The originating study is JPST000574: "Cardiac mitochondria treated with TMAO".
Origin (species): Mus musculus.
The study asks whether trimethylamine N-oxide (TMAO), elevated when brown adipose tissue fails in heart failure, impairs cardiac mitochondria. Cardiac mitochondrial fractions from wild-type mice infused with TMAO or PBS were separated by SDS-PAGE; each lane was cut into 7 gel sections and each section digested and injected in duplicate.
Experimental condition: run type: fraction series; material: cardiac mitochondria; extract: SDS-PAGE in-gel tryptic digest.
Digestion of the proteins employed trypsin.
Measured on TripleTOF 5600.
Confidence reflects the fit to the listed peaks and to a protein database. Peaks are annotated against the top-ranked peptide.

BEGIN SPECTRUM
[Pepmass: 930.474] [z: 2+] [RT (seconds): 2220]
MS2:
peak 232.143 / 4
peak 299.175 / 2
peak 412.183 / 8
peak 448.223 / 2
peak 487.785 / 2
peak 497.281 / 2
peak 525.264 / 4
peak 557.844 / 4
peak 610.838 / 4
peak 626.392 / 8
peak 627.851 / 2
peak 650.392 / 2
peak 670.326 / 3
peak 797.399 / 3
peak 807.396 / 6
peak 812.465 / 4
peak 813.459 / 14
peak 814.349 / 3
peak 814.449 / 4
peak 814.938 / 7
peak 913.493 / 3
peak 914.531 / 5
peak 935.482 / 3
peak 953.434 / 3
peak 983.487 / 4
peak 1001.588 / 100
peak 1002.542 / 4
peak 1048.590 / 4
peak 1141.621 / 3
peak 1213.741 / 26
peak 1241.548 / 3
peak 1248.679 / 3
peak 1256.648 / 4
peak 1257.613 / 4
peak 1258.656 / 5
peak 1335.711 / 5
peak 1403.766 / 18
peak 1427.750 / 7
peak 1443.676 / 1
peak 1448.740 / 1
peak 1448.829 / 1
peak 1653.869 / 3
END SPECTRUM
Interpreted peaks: 232.143 = y(2) +GR, 448.223 = y(4) +TD, 807.396 = y(7) +PYV, 935.482 = y(8) +K, 1048.590 = y(9) +L, 1248.679 = y(11) +AE, 1335.711 = y(12) +S, 412.183 = b(4), 525.264 = b(5) +I
Possible peptides:
- (pyro)-QTAQISAELKPYVTDGR [90%]
PTMs: cyclisation to pyroglutamate on the N-terminus
Elemental formula: C81H130N22O28
Calculated monoisotopic mass: 1858.9425 Da
Share of listed intensity explained: 13%
Bonds covered: 8 of 16